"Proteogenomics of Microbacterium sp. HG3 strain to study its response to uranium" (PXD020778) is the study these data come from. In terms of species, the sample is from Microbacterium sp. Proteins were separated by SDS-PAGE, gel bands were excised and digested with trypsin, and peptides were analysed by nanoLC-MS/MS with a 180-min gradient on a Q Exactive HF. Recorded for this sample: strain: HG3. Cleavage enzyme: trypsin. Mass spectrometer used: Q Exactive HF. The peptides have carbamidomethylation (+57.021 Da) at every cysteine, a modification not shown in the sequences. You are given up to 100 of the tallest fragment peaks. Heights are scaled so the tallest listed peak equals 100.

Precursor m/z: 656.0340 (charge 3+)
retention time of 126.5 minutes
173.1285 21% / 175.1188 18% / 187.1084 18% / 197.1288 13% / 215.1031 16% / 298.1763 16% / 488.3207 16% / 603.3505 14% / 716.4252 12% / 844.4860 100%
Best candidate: VDPVTPIAETVGALDTLVR (confidence 0.90)
Modified residues: none
Mass error: +1.0 ppm
Share of listed intensity explained: 91%
Cleavages seen: 6 of 18
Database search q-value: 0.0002
Order not shown by the fragments: V1-D2, P3-V11, G12-A13, T16-V18
Identified fragments: 175.1188 y1 | 187.1084 a2 | 197.1288 internal-PV | 215.1031 b2 | 298.1763 internal-PVT | 488.3207 y4 | 603.3505 y5 | 716.4252 y6 | 844.4860 y8